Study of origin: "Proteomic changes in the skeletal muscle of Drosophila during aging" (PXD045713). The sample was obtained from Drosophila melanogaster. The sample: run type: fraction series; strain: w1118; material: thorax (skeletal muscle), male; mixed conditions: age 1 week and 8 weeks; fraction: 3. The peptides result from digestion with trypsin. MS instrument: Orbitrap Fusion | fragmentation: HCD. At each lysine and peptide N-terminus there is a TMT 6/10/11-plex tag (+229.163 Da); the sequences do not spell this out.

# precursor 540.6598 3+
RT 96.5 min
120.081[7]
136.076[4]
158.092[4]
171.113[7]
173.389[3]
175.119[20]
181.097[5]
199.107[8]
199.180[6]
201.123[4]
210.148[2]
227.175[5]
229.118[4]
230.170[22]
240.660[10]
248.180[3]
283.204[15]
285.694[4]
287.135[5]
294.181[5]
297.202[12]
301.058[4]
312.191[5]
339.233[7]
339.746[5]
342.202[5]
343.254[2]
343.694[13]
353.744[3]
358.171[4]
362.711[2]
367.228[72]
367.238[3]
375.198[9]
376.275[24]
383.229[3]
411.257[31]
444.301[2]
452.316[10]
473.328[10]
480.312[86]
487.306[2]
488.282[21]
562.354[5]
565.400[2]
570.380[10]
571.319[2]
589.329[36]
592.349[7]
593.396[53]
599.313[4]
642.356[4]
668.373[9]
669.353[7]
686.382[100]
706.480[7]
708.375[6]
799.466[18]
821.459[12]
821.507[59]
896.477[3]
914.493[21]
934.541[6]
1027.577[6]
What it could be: {"HILIDLPTLAER": "99%"}
Theoretical neutral mass: 1618.9609 Da | Share of listed intensity explained: 83%
Fragment matches:
120.081[7] = unknown
136.076[4] = unknown
158.092[4] = y1-NH3
171.113[7] = PT-CO internal
173.389[3] = unknown
175.119[20] = y1
181.097[5] = PT-H2O internal
199.107[8] = PT internal
199.180[6] = IL-CO internal
201.123[4] = ID-CO internal
210.148[2] = unknown
227.175[5] = IL internal
229.118[4] = ID internal
230.170[22] = tag ion
240.660[10] = b2++
248.180[3] = unknown
283.204[15] = unknown
285.694[4] = unknown
287.135[5] = y2-NH3
294.181[5] = LPT-H2O internal
297.202[12] = b3++
301.058[4] = unknown
312.191[5] = LPT internal
339.233[7] = a1
339.746[5] = unknown
342.202[5] = LID internal
343.254[2] = unknown
343.694[13] = y6++
353.744[3] = b4++
358.171[4] = y3-NH3
362.711[2] = unknown
367.228[72] = b1
367.238[3] = unknown
375.198[9] = y3
376.275[24] = unknown
383.229[3] = PTLA internal
411.257[31] = b5++
444.301[2] = unknown
452.316[10] = a2
473.328[10] = unknown
480.312[86] = b2
487.306[2] = unknown
488.282[21] = y4
562.354[5] = unknown
565.400[2] = a3
570.380[10] = unknown
571.319[2] = y5-H2O
589.329[36] = y5
592.349[7] = unknown
593.396[53] = b3
599.313[4] = unknown
642.356[4] = unknown
668.373[9] = y6-H2O
669.353[7] = y6-NH3
686.382[100] = y6
706.480[7] = b4
708.375[6] = unknown
799.466[18] = y7
821.459[12] = unknown
821.507[59] = b5
896.477[3] = y8-H2O
914.493[21] = y8
934.541[6] = unknown
1027.577[6] = y9